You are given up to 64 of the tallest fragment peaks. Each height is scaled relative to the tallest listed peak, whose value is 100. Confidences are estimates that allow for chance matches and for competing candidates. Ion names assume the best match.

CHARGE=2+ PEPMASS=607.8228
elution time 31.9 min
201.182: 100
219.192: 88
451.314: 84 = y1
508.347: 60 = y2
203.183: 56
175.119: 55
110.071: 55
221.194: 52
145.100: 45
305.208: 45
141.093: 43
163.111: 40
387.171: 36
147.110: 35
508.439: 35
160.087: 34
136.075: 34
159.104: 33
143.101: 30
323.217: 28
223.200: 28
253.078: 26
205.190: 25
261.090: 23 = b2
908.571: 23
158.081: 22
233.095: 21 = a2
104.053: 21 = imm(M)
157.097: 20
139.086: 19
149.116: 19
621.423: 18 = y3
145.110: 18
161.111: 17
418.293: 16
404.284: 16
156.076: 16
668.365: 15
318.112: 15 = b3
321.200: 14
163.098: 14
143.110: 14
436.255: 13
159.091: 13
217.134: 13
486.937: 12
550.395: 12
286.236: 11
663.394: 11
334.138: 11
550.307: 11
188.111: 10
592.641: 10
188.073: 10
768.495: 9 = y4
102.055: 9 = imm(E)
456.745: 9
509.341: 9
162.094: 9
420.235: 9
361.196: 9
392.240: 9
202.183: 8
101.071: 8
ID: MEGEFIGK[iTRAQ8plex] (0.99)
PTMs: an iTRAQ 8-plex tag on K8
Molecular formula: C47[13C]7H87N12[15N]O16S
Calculated monoisotopic mass: 1213.6320 Da
Precursor error: -0.8 ppm
Bond coverage: 6 of 7

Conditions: The sample material stems from Penaeus vannamei. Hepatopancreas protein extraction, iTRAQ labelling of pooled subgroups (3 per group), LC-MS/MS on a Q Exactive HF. Sample details: material: hepatopancreas; treatment: white spot syndrome virus infection; time: 12 h post infection. enzyme=trypsin. Mass spectrometer: Q Exactive HF.